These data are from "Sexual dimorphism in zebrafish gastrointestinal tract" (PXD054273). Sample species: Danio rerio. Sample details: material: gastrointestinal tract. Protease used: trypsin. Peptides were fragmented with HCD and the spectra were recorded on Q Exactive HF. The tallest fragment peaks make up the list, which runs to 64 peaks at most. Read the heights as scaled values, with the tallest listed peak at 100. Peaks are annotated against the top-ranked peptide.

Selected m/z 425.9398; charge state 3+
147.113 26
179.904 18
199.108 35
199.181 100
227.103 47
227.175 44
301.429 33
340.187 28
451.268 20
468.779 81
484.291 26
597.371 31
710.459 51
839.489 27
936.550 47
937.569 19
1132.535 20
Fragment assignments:
- 147.113: y1 +K
- 484.291: y4 +SHL
- 597.371: y5 +I
- 710.459: y6 +L
- 839.489: y7 +E
- 936.550: y8 +P
- 468.779: y8++
- 227.175: b2 +IL
- 199.181: a2
- 199.108: int PE-CO
- 227.103: int PE
- 340.187: int LPE
- 451.268: int LISH
Best hit: ILLPELISHLK [99%]
Molecular formula: C61H106N14O15; Precursor error: +1.1 ppm; Bonds covered: 7 of 10; Protein: Probable E3 ubiquitin-protein ligase HERC4 (herc56.1, A0AB32TSH0); Position in protein: 468-478; Species: Danio rerio; Observed mass: 1274.798 Da; Order not shown by the fragments: S8-L10